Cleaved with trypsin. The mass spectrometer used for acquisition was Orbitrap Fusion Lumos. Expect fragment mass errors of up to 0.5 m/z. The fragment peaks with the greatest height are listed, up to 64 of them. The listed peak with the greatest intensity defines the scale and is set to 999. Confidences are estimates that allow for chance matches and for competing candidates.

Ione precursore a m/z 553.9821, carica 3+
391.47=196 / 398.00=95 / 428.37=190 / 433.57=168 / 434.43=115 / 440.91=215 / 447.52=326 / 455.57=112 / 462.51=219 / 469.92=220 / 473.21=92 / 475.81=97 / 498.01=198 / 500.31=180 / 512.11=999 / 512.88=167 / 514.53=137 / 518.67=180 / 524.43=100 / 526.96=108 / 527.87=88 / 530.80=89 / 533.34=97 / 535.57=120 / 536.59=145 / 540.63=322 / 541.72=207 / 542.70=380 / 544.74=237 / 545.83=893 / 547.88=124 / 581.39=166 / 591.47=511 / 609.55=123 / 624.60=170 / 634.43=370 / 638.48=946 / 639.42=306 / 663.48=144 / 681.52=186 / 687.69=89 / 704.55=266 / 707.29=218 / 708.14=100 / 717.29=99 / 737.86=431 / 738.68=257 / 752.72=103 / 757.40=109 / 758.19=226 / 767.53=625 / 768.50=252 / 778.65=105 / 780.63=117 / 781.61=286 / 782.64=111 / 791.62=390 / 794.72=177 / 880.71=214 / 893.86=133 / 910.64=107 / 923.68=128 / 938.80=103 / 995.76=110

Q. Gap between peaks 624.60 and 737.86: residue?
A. The spacing of 113.26 matches leucine or isoleucine (L/I), whose residue mass is 113.08.

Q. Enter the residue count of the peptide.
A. The peptide has 16 residues.

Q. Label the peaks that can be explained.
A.
y4: 524.43
y5: 581.39
y6: 638.48
y7: 767.53
y9: 923.68
y9^2: 462.51
b6: 624.60
b7: 737.86
b8: 794.72
b8^2: 398.00
b9: 893.86
b9^2: 447.52
b10^2: 512.11
b11^2: 540.63
b14^2: 707.29
y6 isotope: 639.42
b7 isotope: 738.68
y7 isotope: 768.50

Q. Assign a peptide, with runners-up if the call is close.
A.
* KPTLLAIGVEGGFETK, 0.99

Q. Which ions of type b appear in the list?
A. b6, b7, b8, b9, b10, b11 and b14.

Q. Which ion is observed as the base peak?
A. The ion at m/z 512.11 is b10^2, corresponding to the first 10 residues (KPTLLAIGVE), charge 2+.